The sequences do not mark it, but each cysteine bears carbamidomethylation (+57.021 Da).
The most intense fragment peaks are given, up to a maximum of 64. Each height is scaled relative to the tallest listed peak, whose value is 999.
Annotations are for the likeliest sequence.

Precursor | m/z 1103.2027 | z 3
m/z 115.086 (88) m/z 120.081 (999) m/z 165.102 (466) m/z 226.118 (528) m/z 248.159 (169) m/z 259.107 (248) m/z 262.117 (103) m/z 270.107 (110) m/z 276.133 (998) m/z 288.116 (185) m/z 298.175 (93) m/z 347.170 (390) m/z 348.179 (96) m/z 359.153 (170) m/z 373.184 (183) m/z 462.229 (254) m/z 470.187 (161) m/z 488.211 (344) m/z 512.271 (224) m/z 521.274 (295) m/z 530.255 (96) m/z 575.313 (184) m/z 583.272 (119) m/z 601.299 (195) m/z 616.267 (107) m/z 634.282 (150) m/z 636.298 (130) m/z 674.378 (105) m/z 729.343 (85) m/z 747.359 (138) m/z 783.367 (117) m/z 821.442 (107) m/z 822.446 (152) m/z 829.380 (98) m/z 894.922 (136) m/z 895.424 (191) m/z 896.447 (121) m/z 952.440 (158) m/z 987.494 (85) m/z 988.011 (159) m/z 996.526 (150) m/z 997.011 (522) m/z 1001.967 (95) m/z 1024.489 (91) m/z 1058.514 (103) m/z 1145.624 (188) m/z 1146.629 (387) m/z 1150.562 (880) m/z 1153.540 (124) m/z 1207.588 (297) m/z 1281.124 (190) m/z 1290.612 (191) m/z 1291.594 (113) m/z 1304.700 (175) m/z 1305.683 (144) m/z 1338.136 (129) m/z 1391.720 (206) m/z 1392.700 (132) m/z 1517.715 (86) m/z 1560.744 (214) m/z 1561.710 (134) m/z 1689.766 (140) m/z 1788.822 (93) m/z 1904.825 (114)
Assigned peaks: 248.159: y2 +TK, 521.274: y4 +CI, 636.298: y5 +D, 783.367: y6 +F, 896.447: y7 +L, 1153.540: y9 +EQ, 1290.612: y10 +H, 1560.744: y14, 1689.766: y15 +E, 894.922: y16++ +V, 952.440: y17++ +D, 1001.967: y18++ +V, 1058.514: y19++ +L, 1150.562: y21++ +PS, 1207.588: y22++ +N, 1281.124: y23++ +F, 276.133: b2 +FQ, 347.170: b3 +A, 634.282: b6 +SEA, 747.359: b7 +L, 259.107: b2-NH3, 616.267: b6-H2O, 729.343: b7-H2O, 262.117: int. FN, 270.107: int. ASE-H2O, 288.116: int. ASE, 298.175: int. PSL, 359.153: int. ASEA, 512.271: int. PSLVD, 120.081: F immonium, 895.424: y16++ 13C
Proposed peptide: FQASEALFNPSLVDVEGGGVHEQLFDCITK
Est. probability: 99%
Modifications: only the fixed ones | Calculated monoisotopic mass: 3306.5867 Da | Error: -0.1 ppm | Explained intensity: 55% | Bond coverage: 19 of 29 | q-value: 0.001 | Residues the ladder does not order: F1-Q2, S4-A6, P10-S11, G17-V20, E22-Q23, C27-I28, T29-K30

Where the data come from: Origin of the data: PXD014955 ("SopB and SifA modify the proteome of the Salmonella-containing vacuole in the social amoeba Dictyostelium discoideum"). Species in the dataset: Dictyostelium discoideum and Salmonella enterica subsp. enterica serovar Typhimurium str. 14028S. Experimental condition: fraction: gel slice 6. Digestion enzyme: trypsin. Spectra were recorded on Q Exactive using HCD fragmentation.